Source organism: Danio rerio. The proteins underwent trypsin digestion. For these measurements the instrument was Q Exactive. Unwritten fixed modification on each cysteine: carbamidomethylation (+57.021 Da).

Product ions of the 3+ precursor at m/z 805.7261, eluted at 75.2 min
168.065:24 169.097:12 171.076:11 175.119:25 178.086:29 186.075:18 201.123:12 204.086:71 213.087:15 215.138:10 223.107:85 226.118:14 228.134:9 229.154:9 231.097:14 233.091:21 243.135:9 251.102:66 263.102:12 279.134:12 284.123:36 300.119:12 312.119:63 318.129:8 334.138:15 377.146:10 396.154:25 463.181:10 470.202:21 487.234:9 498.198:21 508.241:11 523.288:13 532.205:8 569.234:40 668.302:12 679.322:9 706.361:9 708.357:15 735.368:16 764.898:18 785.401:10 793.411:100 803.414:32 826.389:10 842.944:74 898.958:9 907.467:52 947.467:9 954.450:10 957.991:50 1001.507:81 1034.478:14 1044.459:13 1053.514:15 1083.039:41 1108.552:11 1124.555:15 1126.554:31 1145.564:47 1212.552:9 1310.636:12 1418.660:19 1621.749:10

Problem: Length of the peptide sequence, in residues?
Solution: Residues: 23.

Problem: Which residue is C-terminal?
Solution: Residue: arginine (R).

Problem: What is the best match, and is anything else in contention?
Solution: YSYSTEVGLNRPTGSPGGNVGFR
Probability correct: 99%

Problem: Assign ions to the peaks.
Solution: [(175.119, "y_1"), (706.361, "y_7"), (803.414, "y_8"), (947.467, "y_10"), (1145.564, "y_12"), (708.357, "y_14++"), (764.898, "y_15++"), (793.411, "y_16++"), (842.944, "y_17++"), (907.467, "y_18++"), (957.991, "y_19++"), (1001.507, "y_20++"), (1083.039, "y_21++"), (1126.554, "y_22++"), (251.102, "b_2"), (898.958, "y_18-NH3++"), (233.091, "b_2-H2O"), (396.154, "b_3-H2O"), (223.107, "a_2"), (213.087, "internal TE-H2O"), (228.134, "internal LN"), (231.097, "internal TE"), (300.119, "internal STE-H2O"), (318.129, "internal STE")]

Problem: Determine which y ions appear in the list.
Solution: y1, y7, y8, y10, y12, y14, y15, y16, y17, y18, y19, y20, y21 and y22.